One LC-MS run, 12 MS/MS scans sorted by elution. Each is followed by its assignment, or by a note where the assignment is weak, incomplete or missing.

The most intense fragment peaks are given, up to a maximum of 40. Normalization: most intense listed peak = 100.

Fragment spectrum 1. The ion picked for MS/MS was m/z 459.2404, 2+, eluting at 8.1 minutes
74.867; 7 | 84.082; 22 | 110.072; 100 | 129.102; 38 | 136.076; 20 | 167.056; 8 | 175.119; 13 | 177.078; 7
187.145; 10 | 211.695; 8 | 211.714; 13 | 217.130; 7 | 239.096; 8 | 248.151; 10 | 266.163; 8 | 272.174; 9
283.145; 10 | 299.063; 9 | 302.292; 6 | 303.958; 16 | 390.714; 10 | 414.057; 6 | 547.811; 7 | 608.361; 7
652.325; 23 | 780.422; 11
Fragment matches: 175.119 = y1, 652.325 = y5, 780.422 = y6, 390.714 = y6^2, 266.163 = b2, 248.151 = b2-18, 84.082 = imm. K-17, 110.072 = imm. H
Matches:
1) HKEHPNR: 0.35
2) none of these: 0.65

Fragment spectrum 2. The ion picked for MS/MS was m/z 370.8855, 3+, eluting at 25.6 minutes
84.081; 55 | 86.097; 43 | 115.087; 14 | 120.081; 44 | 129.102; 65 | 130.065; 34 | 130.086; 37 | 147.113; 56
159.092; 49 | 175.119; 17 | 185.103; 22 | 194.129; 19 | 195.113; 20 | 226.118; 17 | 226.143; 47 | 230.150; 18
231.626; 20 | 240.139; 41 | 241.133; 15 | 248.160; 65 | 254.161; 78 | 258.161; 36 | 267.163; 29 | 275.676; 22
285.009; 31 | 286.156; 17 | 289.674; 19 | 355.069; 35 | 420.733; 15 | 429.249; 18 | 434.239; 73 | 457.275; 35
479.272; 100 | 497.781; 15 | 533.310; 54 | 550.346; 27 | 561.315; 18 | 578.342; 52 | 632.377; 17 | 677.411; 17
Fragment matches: 147.113 = y1, 248.160 = y2, 434.239 = y3, 533.310 = y4, 632.377 = y5, 429.249 = y7^2, 254.161 = b2, 479.272 = b4, 240.139 = b4^2, 578.342 = b5, 289.674 = b5^2, 677.411 = b6, 129.102 = y1-18, 130.086 = y1-17, 230.150 = y2-18, 420.733 = y7-17^2, 231.626 = b4-17^2, 561.315 = b5-17, 550.346 = a5, 226.118 = int. PQ, 258.161 = int. VW-28, 286.156 = int. VW, 84.081 = imm. K-17, 159.092 = imm. W
Matches:
1) PRPQVVWTK: 0.90

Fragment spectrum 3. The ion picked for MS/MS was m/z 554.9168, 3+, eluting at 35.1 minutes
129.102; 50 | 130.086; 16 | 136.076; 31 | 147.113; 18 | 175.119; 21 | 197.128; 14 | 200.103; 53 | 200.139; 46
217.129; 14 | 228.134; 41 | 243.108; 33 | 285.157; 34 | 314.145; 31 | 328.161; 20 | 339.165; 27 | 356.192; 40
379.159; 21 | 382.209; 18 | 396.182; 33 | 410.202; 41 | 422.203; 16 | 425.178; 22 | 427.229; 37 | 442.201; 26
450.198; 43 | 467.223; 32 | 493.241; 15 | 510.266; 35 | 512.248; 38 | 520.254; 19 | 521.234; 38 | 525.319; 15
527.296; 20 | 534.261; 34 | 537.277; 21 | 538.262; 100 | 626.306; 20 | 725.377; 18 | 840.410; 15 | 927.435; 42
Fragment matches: 175.119 = y1, 626.306 = y4, 725.377 = y5, 840.410 = y6, 927.435 = y7, 512.248 = y8-17^2, 136.076 = imm. Y
Matches:
1) C(cam)NAYNISDVC(cam)YKR: 0.90

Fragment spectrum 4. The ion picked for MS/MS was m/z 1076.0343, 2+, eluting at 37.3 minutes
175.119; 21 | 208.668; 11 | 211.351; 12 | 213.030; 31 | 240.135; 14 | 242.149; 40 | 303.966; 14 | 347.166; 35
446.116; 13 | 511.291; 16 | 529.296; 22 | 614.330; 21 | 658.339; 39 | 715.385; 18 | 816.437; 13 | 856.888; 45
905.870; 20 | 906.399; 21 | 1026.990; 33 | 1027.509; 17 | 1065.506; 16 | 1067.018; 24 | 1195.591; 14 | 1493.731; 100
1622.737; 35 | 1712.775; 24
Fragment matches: 175.119 = y1, 347.166 = y3, 1195.591 = y10, 1493.731 = y13, 529.296 = b5, 658.339 = b6, 511.291 = b5-18, 1067.018 = p-18^2
Matches:
1) GTEKLEPSNKYEISIDGDR: 0.90

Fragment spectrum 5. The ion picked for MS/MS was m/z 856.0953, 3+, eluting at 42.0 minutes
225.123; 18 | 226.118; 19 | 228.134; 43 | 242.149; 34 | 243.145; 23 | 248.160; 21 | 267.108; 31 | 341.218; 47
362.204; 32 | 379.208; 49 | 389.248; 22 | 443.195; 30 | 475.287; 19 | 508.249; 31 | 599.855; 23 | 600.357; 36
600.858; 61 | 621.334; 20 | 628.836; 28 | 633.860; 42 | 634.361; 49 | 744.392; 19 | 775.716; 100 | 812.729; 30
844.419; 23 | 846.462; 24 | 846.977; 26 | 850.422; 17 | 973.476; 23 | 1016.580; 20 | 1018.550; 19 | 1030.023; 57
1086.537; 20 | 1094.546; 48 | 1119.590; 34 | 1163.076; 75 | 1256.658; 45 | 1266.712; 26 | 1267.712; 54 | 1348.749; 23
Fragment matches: nothing assigned
Matches: unidentified
Some peaks fit a peptide that may have been co-isolated: VQLLHTQNTSLINTK/2 at m/z 855.48, with 228.134 = b2, 248.160 = y2, 341.218 = b3, 362.204 = y3, 475.287 = y4, 1018.550 = y9, 1256.658 = y11

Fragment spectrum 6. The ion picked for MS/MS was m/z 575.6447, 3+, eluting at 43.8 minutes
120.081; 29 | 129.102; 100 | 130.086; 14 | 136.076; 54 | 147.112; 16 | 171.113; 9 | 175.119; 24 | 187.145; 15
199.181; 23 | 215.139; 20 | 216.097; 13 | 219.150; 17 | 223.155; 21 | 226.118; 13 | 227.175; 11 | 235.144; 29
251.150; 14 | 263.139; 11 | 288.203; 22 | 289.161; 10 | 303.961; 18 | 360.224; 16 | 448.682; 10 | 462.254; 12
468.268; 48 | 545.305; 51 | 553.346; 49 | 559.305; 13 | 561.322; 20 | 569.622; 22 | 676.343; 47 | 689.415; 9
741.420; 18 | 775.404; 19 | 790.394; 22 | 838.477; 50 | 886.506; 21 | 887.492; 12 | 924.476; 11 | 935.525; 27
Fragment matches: 175.119 = y1, 553.346 = y5, 741.420 = y7, 838.477 = y8, 935.525 = y9, 468.268 = y9^2, 790.394 = b7
Matches:
1) KVAMMTQPPSTPALPR: 0.90

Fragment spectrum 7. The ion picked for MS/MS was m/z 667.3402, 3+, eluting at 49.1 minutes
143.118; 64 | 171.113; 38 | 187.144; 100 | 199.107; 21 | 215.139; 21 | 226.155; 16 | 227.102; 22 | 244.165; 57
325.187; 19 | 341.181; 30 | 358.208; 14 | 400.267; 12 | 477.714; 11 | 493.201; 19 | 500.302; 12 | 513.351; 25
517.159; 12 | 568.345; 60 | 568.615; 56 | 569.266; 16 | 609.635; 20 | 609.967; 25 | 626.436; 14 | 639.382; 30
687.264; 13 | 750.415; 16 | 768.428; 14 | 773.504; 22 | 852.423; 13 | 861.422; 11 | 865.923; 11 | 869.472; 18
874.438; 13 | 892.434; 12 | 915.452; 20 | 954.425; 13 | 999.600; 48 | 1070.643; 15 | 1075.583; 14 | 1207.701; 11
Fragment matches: nothing assigned
Matches: not identified

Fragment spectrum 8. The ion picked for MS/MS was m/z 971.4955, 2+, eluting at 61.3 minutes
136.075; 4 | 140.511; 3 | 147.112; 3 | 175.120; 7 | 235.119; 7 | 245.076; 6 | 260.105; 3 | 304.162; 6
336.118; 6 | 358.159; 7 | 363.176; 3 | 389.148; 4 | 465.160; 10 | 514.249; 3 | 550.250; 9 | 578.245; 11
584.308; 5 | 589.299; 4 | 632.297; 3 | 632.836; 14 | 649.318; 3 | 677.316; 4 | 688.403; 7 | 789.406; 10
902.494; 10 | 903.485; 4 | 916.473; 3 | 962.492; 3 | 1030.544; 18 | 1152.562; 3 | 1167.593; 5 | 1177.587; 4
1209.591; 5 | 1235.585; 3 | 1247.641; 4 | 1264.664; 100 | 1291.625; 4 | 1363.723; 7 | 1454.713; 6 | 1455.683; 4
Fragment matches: nothing assigned
Matches: unknown
Some peaks fit a peptide that may have been co-isolated: GYDELVPHQISVVAEER/2 at m/z 970.99, with 175.120 = y1, 304.162 = y2, 336.118 = b3, 465.160 = b4, 578.245 = b5, 677.316 = b6, 789.406 = y7, 902.494 = y8, 1152.562 = b10, 1264.664 = y11

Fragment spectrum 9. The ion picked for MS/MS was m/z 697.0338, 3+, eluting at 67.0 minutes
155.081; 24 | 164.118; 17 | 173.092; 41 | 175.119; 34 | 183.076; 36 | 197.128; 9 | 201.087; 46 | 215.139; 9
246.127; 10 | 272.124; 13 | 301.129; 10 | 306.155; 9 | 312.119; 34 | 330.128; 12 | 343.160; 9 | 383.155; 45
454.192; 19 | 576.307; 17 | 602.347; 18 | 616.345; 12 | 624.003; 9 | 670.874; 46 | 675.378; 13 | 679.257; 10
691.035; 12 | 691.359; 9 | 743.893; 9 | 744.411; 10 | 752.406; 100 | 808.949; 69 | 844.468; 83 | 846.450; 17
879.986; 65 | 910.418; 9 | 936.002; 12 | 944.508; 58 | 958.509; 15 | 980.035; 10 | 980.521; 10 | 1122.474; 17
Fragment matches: nothing assigned
Matches: unassigned

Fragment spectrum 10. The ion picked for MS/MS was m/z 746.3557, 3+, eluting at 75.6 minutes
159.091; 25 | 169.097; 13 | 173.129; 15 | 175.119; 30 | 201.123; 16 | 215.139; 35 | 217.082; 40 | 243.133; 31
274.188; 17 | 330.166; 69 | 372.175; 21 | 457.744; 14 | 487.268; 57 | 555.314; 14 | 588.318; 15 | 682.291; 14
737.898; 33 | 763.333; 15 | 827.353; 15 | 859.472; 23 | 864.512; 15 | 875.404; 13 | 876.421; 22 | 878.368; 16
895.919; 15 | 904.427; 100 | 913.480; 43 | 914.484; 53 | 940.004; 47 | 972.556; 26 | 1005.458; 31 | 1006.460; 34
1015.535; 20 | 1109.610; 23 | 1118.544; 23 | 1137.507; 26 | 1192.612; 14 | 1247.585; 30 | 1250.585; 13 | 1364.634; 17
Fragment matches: nothing assigned
Matches: unknown

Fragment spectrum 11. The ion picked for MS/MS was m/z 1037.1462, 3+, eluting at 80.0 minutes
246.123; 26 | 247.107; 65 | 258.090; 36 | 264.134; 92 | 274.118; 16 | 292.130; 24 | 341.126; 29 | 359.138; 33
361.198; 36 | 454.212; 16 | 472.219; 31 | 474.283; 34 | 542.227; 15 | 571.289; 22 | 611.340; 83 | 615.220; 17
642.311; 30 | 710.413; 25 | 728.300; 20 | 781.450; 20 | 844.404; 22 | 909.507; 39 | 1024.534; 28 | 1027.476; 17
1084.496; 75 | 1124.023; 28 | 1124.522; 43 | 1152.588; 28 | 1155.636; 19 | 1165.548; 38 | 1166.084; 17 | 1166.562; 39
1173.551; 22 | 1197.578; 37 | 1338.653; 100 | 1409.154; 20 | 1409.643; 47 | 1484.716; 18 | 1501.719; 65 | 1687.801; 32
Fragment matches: nothing assigned
Matches: unknown

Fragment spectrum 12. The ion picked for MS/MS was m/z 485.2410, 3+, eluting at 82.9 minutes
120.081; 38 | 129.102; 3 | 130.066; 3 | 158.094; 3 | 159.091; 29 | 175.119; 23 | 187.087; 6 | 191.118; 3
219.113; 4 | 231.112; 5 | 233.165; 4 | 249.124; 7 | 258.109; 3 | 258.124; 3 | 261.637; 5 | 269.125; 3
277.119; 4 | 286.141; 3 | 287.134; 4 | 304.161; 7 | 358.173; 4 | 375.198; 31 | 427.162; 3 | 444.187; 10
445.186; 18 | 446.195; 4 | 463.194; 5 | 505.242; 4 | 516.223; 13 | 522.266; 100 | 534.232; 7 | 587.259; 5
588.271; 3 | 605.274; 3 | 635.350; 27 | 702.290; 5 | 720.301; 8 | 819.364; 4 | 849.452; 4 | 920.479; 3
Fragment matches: 175.119 = y1, 304.161 = y2, 375.198 = y3, 522.266 = y4, 261.637 = y4^2, 635.350 = y5, 849.452 = y7, 920.479 = y8, 277.119 = b2, 463.194 = b3, 534.232 = b4, 605.274 = b5, 720.301 = b6, 819.364 = b7, 158.094 = y1-17, 287.134 = y2-17, 358.173 = y3-17, 505.242 = y4-17, 445.186 = b3-18, 516.223 = b4-18, 587.259 = b5-18, 702.290 = b6-18, 249.124 = a2, 191.118 = int. FA-28, 219.113 = int. FA, 258.109 = int. AAD, 258.124 = int. WA, 286.141 = int. ADV, 444.187 = int. WAAD, 120.081 = imm. F, 159.091 = imm. W
Matches:
1) EFWAADVIFAER: 0.99

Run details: The sample under study is from Mus musculus. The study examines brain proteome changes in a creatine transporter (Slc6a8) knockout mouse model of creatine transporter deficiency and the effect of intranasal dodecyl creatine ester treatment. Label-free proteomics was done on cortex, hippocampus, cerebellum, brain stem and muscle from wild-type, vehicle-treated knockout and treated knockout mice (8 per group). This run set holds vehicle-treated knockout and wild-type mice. Protein cleavage by trypsin. The mass spectrometer used was Q Exactive HF, with HCD as the fragmentation method.